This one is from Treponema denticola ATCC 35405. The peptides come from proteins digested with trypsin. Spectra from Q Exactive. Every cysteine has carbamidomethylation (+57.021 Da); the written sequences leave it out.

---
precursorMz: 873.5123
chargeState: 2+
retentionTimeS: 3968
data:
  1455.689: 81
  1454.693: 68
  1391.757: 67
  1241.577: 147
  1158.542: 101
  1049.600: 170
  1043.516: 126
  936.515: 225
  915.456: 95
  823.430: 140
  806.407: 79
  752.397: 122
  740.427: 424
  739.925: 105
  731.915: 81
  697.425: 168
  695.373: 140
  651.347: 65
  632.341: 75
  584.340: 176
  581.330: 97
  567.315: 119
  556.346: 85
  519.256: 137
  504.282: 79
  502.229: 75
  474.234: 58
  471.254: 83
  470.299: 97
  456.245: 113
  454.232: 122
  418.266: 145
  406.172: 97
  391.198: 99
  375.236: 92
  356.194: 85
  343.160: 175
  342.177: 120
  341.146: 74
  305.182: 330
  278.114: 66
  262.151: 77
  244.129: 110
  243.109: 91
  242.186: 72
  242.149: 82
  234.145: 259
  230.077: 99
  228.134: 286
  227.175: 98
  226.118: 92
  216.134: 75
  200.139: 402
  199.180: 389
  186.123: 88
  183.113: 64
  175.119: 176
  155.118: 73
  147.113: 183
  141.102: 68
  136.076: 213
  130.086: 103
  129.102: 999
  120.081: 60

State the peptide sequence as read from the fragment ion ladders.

The 2+ precursor ion, m/z 873.5123, has neutral mass 1745.010 Da.

y series (read from the C-terminus; start 19.018, water plus a proton):
y1 147.113: +128.095 = K
y2 234.145: +87.032 = S
y3 305.182: +71.037 = A
y4 418.266: +113.084 = L/I
y5 581.330: +163.064 = Y
y6 695.373: +114.043 = N
y7 823.430: +128.057 = Q
y8 936.515: +113.085 = L/I
y9 1049.600: +113.085 = L/I
y ion 1391.757: +342.157 = an unassigned stretch
Subtract the last y ion from the whole peptide (MH+): 354.26 = an unassigned stretch

Beginning at a proton (1.007), read the b ions from the N-terminus:
b2 227.175: +226.168 = a mass that would fit L/I + L/I
b4 470.299: +243.124 = possibly D + K, or R + S
b5 584.340: +114.041 = N
b6 697.425: +113.085 = L/I

The complement of y 1391.757 lies 128.09 from b 227.175: K
The complement of y 1391.757 lies 115.03 from b 470.299: D

Reading, N- to C-terminus: {226.168}KDNLLLQNYLASK (unresolved stretches are given as masses). Mass does not tell L from I, so L stands for either.

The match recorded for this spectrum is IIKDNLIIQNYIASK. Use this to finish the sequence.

226.168 Da is II, whose residues add up to 226.168.
The peptide's calculated mass is 1745.009 Da.

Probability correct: 99%
Peak assignments:
129.102	y1-H2O
130.086	y1-NH3
136.076	Imm-Y
147.113	y1
199.180	a2
216.134	y2-H2O
227.175	b2
234.145	y2
305.182	y3
343.160	int(DNL)
356.194	int(IQN)
391.198	int(NYI)
406.172	int(QNY)
418.266	y4
456.245	int(DNLI)
470.299	b4
471.254	int(IKDN)
519.256	int(IQNY)
556.346	a5
567.315	b5-NH3
581.330	y5
584.340	b5
695.373	y6
697.425	b6
806.407	y7-NH3
823.430	y7
936.515	y8
1049.600	y9
1391.757	y12
Another precursor seems to contribute: NINVM[+15.9949]DQYTFELSR/2 at m/z 873.41, with y1 175.119, b2 228.134, y2 262.151, b3 342.177, y3 375.236, y4 504.282, y5 651.347, y6 752.397, y7 915.456, y8 1043.516, y9 1158.542